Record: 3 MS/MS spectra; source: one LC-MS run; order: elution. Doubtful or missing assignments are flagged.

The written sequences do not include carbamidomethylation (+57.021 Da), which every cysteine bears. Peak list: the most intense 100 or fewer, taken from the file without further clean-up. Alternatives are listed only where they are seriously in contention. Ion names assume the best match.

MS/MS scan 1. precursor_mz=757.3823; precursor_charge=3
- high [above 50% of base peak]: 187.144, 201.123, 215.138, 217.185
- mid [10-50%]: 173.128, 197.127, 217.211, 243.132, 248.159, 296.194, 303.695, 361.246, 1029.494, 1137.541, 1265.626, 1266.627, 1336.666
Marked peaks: 248.159: y2, 361.246: y3, 1137.541: y10, 1265.626: y11, 1336.666: y12, 215.138: b2, 197.127: b2-H2O, 296.194: b3-H2O, 187.144: a2, 173.128: int(TV-CO), 201.123: int(TV), 1266.627: y11 13C
Proposed peptide: ITVEDTFQAKDQ(+0.98)DFQAALTK (0.50) or ITVEDTFQAKDQDFQ(+0.98)AALTK (0.35)
Localization is not certain.

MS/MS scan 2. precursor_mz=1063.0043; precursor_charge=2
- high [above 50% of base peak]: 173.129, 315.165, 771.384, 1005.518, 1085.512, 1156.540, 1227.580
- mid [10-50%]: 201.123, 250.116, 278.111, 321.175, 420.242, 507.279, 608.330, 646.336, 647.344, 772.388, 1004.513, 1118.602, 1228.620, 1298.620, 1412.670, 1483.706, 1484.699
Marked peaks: 321.175: y3, 420.242: y4, 507.279: y5, 608.330: y6, 771.384: y7, 1085.512: y9, 1156.540: y10, 1227.580: y11, 1298.620: y12, 1412.670: y13, 1483.706: y14, 201.123: b2, 315.165: b3, 173.129: a2, 250.116: int(NY-CO), 278.111: int(NY), 772.388: y7 13C, 1484.699: y14 13C
Proposed peptide: SLNYYANAAAWQYTSVSSK via the M+1 peak (0.99)
PTMs: none | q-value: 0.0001

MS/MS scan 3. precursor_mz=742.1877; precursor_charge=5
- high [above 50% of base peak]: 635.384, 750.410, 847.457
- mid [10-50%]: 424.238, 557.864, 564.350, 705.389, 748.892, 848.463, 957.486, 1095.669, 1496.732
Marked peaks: 564.350: y4, 635.384: y5, 750.410: y6, 847.457: y7, 424.238: y7^2, 848.463: y7 13C
Proposed peptide: TFNNINQVGLKELGNKFQVDGDLAENPDAYIIR via the M+1 peak (0.45)

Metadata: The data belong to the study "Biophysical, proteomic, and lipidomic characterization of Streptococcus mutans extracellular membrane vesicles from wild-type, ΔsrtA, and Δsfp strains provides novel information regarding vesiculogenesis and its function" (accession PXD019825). The sample was obtained from Streptococcus mutans serotype C. Experimental condition: material: cytoplasmic membrane; medium: Terleckyj defined medium; genotype: sfp deletion. Proteolysis was carried out with trypsin. Measured on Q Exactive HF.